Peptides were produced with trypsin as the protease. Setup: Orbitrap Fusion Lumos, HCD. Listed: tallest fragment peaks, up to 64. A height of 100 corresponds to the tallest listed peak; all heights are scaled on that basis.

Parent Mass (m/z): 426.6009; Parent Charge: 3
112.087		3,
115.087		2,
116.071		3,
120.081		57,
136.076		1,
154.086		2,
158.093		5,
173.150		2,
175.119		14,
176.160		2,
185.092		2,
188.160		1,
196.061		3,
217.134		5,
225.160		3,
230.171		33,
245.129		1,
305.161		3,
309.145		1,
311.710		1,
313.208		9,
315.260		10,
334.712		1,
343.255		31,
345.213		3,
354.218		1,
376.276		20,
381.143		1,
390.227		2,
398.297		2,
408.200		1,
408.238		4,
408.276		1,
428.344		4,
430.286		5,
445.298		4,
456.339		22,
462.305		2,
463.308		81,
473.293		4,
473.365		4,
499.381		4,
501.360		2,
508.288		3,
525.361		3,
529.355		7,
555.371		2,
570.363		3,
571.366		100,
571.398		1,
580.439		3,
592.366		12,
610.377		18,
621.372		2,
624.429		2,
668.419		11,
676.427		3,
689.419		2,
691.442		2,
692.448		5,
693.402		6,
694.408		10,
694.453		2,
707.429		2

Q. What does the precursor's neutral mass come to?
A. 1276.781 Da; that is (m/z − 1.00728) times 3.

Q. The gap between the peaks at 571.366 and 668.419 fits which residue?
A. For a gap of 97.053, the match is proline (P), with residue mass 97.053.

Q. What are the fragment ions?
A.
* 376.276 = y_1+
* 463.308 = y_2+
* 610.377 = y_3+
* 707.429 = y_4+
* 354.218 = y_4++
* 343.255 = b_1+
* 456.339 = b_2+
* 571.366 = b_3+
* 668.419 = b_4+
* 445.298 = y_2-H2O+
* 592.366 = y_3-H2O+
* 689.419 = y_4-H2O+
* 345.213 = y_4-H2O++
* 315.260 = a_1+
* 428.344 = a_2+
* 217.134 = int. PF-CO
* 245.129 = int. PF
* 120.081 = immonium F
* 230.171 = whole tag

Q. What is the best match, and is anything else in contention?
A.
1) (+229.16)-LLDPFSK(+229.16) (99%)

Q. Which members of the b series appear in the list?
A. b1, b2, b3 and b4.

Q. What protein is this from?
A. Secretion protein HlyD (Synpcc7942_2368, Q31KM1), residues 236 to 242.